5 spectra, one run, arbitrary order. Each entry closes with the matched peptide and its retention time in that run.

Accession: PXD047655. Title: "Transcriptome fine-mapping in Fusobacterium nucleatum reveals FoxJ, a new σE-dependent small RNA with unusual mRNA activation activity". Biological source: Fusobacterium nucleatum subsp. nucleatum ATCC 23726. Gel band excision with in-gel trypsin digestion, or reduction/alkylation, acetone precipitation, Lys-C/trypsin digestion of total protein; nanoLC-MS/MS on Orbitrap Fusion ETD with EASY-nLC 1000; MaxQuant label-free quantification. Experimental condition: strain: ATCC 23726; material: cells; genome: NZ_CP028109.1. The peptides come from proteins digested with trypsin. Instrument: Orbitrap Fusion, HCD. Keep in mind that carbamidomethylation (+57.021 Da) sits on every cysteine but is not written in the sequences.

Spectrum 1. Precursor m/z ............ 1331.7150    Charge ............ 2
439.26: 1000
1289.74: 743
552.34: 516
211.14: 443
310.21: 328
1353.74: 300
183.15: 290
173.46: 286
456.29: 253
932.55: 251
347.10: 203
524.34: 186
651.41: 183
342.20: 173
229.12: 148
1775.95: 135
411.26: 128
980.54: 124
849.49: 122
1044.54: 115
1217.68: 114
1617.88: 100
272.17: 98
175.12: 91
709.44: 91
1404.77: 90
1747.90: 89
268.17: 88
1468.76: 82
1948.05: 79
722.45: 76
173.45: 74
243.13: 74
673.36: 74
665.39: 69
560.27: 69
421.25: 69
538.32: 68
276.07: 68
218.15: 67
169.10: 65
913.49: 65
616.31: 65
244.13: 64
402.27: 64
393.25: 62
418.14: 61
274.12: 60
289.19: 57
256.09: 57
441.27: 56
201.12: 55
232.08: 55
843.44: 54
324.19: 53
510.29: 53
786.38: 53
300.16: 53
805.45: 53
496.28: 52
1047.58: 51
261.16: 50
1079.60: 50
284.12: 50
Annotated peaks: y1 +R 175.12, y4 +PAI 456.29, y7 +GPV 709.44, y9 +GM[Oxidation] 913.49, y10 +M 1044.54, y13 +PLV 1353.74, y14 +D 1468.76, b2 +PL 211.14, b3 +V 310.21, b4 +E 439.26, b5 +I 552.34, b6 +V 651.41, b7 +A 722.45, y9-CH4SO 849.49, y10-CH4SO 980.54, y11-CH4SO 1079.60, y13-CH4SO 1289.74, y14-CH4SO 1404.77, y17-CH4SO 1617.88, y19-CH4SO 1775.95, y21-CH4SO 1948.05, b4-H2O 421.25, a2 183.15, a4 411.26, a5 524.34, internal-PA 169.10, internal-VE-CO 201.12, internal-VE 229.12, internal-EI 243.13, internal-VPA 268.17, internal-LVE-H2O 324.19, internal-LVE 342.20, internal-VEIV 441.27
Potential peptides:
  PLVEIVATGTGGVDPLVMGM[Oxidation]GPVPAIR [fairly high]
  PLVEIVATGTGGVDPLVM[Oxidation]GMGPVPAIR [very low]
The peaks do not settle the modification site.
Eluted at 119.3 min

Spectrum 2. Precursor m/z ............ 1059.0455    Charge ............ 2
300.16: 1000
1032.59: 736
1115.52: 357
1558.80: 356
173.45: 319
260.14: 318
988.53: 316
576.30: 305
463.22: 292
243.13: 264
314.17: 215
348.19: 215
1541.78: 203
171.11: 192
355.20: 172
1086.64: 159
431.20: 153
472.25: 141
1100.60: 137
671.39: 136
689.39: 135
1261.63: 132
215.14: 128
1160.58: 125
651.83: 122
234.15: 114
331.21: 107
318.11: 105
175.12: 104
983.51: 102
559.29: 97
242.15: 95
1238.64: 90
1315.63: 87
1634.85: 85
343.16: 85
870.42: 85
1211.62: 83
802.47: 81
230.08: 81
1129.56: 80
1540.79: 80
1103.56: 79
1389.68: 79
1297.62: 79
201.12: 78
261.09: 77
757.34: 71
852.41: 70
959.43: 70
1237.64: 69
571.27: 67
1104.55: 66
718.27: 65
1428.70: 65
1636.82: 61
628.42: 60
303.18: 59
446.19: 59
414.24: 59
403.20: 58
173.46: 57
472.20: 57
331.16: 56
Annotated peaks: y2 +SK 234.15, y3 +N 348.19, y4 +D 463.22, y5 +I 576.30, y6 +I 689.39, y7 +L 802.47, y9 +GE 988.53, y10 +N[Deamidated] 1103.56, y11 +G 1160.58, y12 +T 1261.63, y15 +PSL 1558.80, b2 +LG 171.11, b3 +E 300.16, b4 +M 431.20, b5 +K 559.29, b11 1129.56, b13 +GE 1315.63, b14 +L 1428.70, y3-NH3 331.16, y4-NH3 446.19, y15-H2O 1540.79, b13-H2O 1297.62, a4 403.20, internal-SL 201.12, internal-LT 215.14, internal-DN 230.08, internal-EL 243.13, internal-MK 260.14, internal-EM 261.09, internal-GEM 318.11, internal-IDN 343.16, internal-PSLTGN[Deamidated] 571.27
Potential peptides:
  LGEMKPSLTGN[Deamidated]GELIIDNSK [high]
Eluted at 83.2 min

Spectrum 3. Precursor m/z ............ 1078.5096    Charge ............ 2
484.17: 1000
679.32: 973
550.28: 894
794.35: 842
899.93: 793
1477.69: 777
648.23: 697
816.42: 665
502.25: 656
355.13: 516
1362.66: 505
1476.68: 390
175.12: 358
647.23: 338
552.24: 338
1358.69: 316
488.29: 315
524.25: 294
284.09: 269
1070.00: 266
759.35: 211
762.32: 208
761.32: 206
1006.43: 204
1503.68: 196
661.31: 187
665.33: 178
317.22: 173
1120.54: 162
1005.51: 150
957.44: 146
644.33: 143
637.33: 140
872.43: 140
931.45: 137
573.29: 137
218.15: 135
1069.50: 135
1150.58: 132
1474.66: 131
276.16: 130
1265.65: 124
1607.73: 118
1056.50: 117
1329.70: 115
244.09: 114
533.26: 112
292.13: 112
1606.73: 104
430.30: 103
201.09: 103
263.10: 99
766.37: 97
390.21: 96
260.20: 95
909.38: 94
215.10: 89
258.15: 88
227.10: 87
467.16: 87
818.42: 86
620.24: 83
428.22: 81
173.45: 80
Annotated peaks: y1 +R 175.12, y4 +PFM 550.28, y5 +E 679.32, y6 +D 794.35, y7 +N[Deamidated] 909.38, y8 +P 1006.43, y15²⁺ 899.93, y16²⁺ +D 957.44, b5 552.24, b6 +I 665.33, b7 +T 766.37, b10 +VER 1150.58, b12 +PN[Deamidated] 1362.66, b13 +D 1477.69, b14 +E 1606.73, y4-NH3 533.26, y5-H2O 661.31, y12-NH3 1474.66, a5 524.25, a6 637.33, p-H2O²⁺ 1069.50, p-NH3²⁺ 1070.00, internal-EP 227.10, b14 M+1 1607.73
Potential peptides:
  LEDGHITVERPN[Deamidated]DEPFMR [high]
Eluted at 71.0 min

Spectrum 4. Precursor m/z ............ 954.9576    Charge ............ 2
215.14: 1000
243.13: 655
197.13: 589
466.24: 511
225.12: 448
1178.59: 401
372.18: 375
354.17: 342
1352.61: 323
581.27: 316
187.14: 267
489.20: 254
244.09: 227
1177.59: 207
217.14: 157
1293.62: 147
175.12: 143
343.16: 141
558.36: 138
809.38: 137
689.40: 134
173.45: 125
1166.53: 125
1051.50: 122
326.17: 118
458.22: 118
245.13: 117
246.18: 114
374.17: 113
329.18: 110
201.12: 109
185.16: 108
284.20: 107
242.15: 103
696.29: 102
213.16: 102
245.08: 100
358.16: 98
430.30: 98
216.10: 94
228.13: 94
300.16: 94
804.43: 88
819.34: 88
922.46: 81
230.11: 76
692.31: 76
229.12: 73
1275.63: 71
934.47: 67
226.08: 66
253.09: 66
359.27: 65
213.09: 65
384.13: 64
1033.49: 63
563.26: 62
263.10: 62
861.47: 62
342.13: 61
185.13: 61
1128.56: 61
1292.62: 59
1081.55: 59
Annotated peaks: y1 +R 175.12, y4 +GFS 466.24, y5 +N[Deamidated] 581.27, y6 +D 696.29, y7 +I 809.38, y8 +I 922.46, y9 +E 1051.50, y10 +D 1166.53, y11 +W 1352.61, b2 +TI 215.14, b3 +N 329.18, b4 +E 458.22, y5-H2O 563.26, y9-H2O 1033.49, b2-H2O 197.13, a2 187.14, internal-NEV 343.16, internal-DEI 358.16
Potential peptides:
  TINEVWDEIIDN[Deamidated]GFSR [high]
Eluted at 119.9 min

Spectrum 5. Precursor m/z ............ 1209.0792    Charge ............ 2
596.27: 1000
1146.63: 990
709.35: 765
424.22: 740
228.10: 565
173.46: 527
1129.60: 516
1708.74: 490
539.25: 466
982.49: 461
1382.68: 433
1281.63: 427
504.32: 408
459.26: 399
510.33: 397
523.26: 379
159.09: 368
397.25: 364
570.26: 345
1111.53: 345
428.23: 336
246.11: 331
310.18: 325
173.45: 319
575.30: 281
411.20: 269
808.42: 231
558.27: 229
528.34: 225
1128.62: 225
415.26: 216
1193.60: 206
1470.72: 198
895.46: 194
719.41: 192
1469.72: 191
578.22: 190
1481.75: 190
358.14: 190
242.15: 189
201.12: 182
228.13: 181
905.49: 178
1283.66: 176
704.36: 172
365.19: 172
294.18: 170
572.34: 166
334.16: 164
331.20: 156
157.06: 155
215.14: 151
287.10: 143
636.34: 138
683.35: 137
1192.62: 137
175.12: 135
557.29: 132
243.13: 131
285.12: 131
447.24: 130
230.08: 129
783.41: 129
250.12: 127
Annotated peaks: y2 +YK 310.18, y3 +N 424.22, y4 +N[Deamidated] 539.25, y5 +G 596.27, y6 +L 709.35, y7 +V 808.42, y8 +S 895.46, y9 +S 982.49, y10 +E 1111.53, y12 +GL 1281.63, y13 +T 1382.68, y14 +V 1481.75, b3 +SSA 246.11, b2-H2O 157.06, b3-H2O 228.10, internal-AIG 242.15, internal-GN[Deamidated]N 287.10, internal-NNE 358.14
Potential peptides:
  SSAIGYNNEVTGLESSVLGN[Deamidated]NYK [fairly high]
Eluted at 98.4 min